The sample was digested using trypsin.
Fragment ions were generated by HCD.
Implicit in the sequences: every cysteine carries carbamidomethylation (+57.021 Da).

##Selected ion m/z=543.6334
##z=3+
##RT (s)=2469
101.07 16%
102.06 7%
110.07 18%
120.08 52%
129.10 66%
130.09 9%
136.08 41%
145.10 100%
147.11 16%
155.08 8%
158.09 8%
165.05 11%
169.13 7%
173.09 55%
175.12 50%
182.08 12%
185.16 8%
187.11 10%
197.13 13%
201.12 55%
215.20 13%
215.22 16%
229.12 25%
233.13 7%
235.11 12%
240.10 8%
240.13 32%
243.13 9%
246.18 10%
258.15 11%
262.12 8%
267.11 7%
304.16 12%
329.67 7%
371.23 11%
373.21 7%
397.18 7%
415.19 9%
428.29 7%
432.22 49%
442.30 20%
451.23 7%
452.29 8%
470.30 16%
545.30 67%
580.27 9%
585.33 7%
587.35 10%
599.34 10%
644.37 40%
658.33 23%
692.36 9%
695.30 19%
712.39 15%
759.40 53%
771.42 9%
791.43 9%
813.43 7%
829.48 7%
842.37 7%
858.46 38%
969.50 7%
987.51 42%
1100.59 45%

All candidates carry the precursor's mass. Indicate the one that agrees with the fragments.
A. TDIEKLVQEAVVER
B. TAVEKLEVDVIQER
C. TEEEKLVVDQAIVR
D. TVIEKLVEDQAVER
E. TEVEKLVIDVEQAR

Answer: B
A count of matched b and y ions gives 2 for A, 12 for B, 1 for C, 3 for D and 2 for E.

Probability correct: 99%
Fragment assignments: y1 at 175.12, y2 at 304.16, y3 at 432.22, y4 at 545.30, y5 at 644.37, y6 at 759.40, y7 at 858.46, y8 at 987.51, y9 at 1100.59, b2 at 173.09, b7 at 771.42, b11++ at 599.34, y1-NH3 at 158.09, y3-NH3 at 415.19, y8-H2O at 969.50, b2-H2O at 155.08, a2 at 145.10, VE-CO internal at 201.12, VE internal at 229.12, EK-H2O internal at 240.13, LE internal at 243.13, EK internal at 258.15, EKL internal at 371.23, VEKL internal at 470.30, immonium Q at 101.07, immonium E at 102.06